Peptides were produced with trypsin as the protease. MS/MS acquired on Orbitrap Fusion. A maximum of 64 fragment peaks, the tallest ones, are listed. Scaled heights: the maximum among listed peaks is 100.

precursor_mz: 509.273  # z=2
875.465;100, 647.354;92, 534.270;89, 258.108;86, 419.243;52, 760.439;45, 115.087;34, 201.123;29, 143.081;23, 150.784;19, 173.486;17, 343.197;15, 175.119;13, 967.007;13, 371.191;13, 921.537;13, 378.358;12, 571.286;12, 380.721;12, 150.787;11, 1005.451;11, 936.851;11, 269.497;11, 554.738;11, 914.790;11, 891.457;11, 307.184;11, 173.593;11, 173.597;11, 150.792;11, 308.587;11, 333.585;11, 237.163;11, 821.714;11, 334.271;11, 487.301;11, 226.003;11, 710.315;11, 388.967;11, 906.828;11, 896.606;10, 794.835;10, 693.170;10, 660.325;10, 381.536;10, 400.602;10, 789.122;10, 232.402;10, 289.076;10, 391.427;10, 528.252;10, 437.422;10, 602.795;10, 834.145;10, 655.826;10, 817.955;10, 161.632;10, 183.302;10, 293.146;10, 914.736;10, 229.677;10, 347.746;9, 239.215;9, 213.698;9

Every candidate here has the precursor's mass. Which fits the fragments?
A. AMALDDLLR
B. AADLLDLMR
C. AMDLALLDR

AADLLDLMR (B). Count of matched b and y ions: 1 for A, 10 for B and 1 for C.

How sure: 0.99
Peak annotations: {"115.09": "a2", "143.08": "b2", "175.12": "y1", "258.11": "b3", "343.20": "a4", "371.19": "b4", "380.72": "y6++", "419.24": "y3", "534.27": "y4", "647.35": "y5", "760.44": "y6", "875.47": "y7"}